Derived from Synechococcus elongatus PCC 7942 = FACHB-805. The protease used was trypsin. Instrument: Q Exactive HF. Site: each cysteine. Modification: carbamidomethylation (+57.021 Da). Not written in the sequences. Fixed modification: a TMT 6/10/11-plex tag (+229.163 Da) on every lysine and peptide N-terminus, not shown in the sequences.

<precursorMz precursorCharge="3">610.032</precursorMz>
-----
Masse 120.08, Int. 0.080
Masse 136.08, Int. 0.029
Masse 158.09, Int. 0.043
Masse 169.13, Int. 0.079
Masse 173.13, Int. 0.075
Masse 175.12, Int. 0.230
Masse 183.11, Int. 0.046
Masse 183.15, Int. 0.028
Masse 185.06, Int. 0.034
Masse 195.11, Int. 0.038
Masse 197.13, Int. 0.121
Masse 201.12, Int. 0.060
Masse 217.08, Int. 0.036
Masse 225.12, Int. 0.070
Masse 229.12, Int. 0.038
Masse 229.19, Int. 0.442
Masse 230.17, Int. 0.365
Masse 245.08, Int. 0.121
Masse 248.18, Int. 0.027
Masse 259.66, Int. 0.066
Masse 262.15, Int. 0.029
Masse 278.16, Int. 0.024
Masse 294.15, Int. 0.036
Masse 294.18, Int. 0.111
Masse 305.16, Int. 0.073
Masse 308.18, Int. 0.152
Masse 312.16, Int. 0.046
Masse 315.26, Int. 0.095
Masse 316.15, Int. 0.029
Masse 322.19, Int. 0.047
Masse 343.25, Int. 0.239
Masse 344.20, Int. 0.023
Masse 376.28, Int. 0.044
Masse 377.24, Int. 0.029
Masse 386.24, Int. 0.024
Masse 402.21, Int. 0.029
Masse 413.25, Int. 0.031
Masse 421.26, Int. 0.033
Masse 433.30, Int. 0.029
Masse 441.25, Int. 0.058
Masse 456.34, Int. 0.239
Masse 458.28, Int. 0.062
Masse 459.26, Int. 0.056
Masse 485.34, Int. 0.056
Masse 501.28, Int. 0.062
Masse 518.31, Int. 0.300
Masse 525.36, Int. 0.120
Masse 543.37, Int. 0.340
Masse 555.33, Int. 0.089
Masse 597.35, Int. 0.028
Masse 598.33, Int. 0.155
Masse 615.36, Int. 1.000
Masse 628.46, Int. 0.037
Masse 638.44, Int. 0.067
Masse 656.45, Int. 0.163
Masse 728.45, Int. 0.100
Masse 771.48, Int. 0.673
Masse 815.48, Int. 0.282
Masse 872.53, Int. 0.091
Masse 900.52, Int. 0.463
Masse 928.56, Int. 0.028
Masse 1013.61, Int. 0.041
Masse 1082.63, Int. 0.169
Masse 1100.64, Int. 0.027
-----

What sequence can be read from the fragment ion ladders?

With m/z 610.032 and charge 3+, the precursor has a neutral mass of 1827.074 Da.

y series, read from the C-terminus, starting from water plus a proton (19.018):
y1 175.12: +156.10 = R
y2 322.19: +147.07 = F
y3 421.26: +99.07 = V
y4 518.31: +97.05 = P
y5 615.36: +97.05 = P
y6 728.45: +113.09 = L/I
y7 815.48: +87.03 = S
y8 928.56: +113.08 = L/I
How far from the last y ion to MH+? 899.52 = unidentified residues

Start at 1.007 (a proton) and follow the b series from the N-terminus:
b1 343.25: +342.24 = L/I with the terminal +229.16
b2 456.34: +113.09 = L/I
b3 543.37: +87.03 = S
b4 656.45: +113.08 = L/I
b5 771.48: +115.03 = D
b6 900.52: +129.04 = E
b7 1013.61: +113.09 = L/I
b8 1100.64: +87.03 = S

For the matched peptide, ILSLDELSLPPVFR, the calculated mass is 1827.071 Da. Telling L from I takes more than these masses.

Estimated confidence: 99%
What each peak is: 175.12 (y1 +R), 322.19 (y2 +F), 421.26 (y3 +V), 518.31 (y4 +P), 259.66 (y4(2+)), 615.36 (y5 +P), 308.18 (y5(2+)), 728.45 (y6 +L), 815.48 (y7 +S), 928.56 (y8 +L), 343.25 (b1 +I), 456.34 (b2 +L), 543.37 (b3 +S), 656.45 (b4 +L), 771.48 (b5 +D), 900.52 (b6 +E), 1013.61 (b7 +L), 1100.64 (b8 +S), 158.09 (y1-NH3), 305.16 (y2-NH3), 501.28 (y4-NH3), 598.33 (y5-NH3), 525.36 (b3-H2O), 638.44 (b4-H2O), 1082.63 (b8-H2O), 315.26 (a1), 628.46 (a4), 872.53 (a6), 169.13 (internal-PV-CO), 173.13 (internal-LS-CO), 183.11 (internal-LS-H2O), 195.11 (internal-PP), 197.13 (internal-PV), 201.12 (internal-LS), 217.08 (internal-DE-CO), 229.12 (internal-LD), 245.08 (internal-DE), 294.18 (internal-PPV), 316.15 (internal-SLD), 344.20 (internal-PVF), 441.25 (internal-PPVF), 120.08 (imm. F), 230.17 (cleaved tag)